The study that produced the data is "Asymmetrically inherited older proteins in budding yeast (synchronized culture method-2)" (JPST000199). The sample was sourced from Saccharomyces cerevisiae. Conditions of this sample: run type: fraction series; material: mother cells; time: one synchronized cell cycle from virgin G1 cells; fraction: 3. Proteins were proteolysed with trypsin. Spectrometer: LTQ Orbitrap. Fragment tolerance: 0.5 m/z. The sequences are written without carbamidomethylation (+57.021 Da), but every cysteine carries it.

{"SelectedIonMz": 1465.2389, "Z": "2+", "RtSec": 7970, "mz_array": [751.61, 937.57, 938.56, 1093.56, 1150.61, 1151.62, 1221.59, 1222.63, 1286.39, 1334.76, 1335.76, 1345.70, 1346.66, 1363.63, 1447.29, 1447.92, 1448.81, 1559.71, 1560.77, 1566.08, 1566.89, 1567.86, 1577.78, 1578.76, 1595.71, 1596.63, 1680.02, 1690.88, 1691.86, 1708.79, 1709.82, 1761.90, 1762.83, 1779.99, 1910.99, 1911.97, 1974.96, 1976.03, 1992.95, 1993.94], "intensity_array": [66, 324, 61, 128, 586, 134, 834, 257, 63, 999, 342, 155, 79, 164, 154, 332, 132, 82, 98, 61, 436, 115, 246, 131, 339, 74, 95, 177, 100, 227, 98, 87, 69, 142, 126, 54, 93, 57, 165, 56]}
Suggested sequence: K[+4.0251]LGGSENNMTNNADDNEDIGNLVNK[+4.0251]LK[+4.0251]
Estimated confidence: 35%
Measured neutral mass: 2928.463 Da
Peak assignments: b11 (1150.61); y14-17 (1577.78); y16 (1779.99); b11+i (1151.62); y14-17+i (1578.76); b16 (1680.02); y16-18 (1761.90); y16-18+i (1762.83)